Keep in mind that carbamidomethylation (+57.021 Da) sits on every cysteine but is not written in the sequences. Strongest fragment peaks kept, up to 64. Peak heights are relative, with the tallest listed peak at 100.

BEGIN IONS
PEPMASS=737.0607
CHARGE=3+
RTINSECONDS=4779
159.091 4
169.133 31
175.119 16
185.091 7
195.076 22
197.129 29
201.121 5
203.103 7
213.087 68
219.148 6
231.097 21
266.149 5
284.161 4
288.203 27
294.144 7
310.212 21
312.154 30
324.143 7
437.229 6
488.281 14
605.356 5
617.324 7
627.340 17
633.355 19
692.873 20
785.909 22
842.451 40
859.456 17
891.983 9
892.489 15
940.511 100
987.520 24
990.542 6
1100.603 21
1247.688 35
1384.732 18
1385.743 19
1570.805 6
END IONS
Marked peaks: y1 at 175.119, y2 at 288.203, y4 at 488.281, y5 at 617.324, y6 at 859.456, y7 at 987.520, y8 at 1100.603, y10 at 1384.732, y10^2 at 692.873, y11 at 1570.805, y11^2 at 785.909, y12^2 at 842.451, y13^2 at 891.983, y14^2 at 940.511, y14^3 at 627.340, b2 at 231.097, b2-H2O at 213.087, b3-H2O at 312.154, a2 at 203.103, internal VP-CO at 169.133, internal VP at 197.129, internal TV at 201.121, internal PVL at 310.212, internal WH at 324.143, internal LWH at 437.229, imm. W at 159.091, y13^2 iso1 at 892.489, y10 iso1 at 1385.743
Potential peptides:
1. ETVPVLWHFLQK(gg)EAELR, very strong
Modified residues: a diglycine remnant of ubiquitin on K12 | Molecular formula: C102H157N27O28 | Explained intensity: 84% | Bonds covered: 13 of 16 | Precursor neutral mass: 2208.160 Da | Order not fixed by the main ion series: E1-T2, H8-F9, A14-E15

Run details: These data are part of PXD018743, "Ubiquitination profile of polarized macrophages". The sample analysed here came from Mus musculus. Sample conditions: material: macrophages; treatment: interleukin-4; extract: K-ε-GG ubiquitin remnant peptide enrichment. The proteins were cleaved with trypsin. Measured on Q Exactive (HCD).